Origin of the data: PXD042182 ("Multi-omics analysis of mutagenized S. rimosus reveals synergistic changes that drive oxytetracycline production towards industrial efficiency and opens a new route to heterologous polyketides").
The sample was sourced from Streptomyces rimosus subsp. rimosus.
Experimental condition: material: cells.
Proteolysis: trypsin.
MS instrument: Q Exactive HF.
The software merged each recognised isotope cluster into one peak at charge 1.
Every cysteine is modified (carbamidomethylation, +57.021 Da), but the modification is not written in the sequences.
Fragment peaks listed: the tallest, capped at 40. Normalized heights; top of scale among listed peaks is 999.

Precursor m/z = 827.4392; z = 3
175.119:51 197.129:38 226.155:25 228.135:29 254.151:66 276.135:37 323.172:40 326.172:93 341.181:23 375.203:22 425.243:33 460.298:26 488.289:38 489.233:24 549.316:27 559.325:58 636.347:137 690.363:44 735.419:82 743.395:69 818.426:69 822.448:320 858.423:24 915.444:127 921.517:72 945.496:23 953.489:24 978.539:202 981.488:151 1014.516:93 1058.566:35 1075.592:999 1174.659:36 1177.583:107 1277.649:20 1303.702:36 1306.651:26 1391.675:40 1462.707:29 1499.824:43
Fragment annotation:
y1 +R	175.119
y4 +NFL	549.316
y5 +S	636.347
y6 +V	735.419
y7 +S	822.448
y8 +V	921.517
y9 +G	978.539
y10 +P	1075.592
y11 +V	1174.659
y12 +E	1303.702
y14 +PV	1499.824
b3 +AGV	228.135
b4 +F	375.203
b5 +L	488.289
b6 +A	559.325
b7 +M	690.363
b8 +Q	818.426
b9 +Y	981.488
b12 +PVE	1306.651
y10-NH3	1058.566
a9	953.489
internal PV	197.129
internal VPG	254.151
internal PVE	326.172
internal PGVS	341.181
internal PVEV	425.243
internal YPVE	489.233
Proposed peptides:
1. AGVFLAMQYPVEVPGVSVSNFLR - 99%
Elemental formula: C115H178N28O31S; Theoretical neutral mass: 2479.2934 Da; Precursor mass error: +1.0 ppm; Explained intensity: 81%; From protein: ABC transporter domain-containing protein (SRIMR7_31535, A0ABY3Z8R0); Location: 84-106; Organism: Streptomyces rimosus; Residues whose order the peaks leave open: A1-V3, P10-V11, N20-L22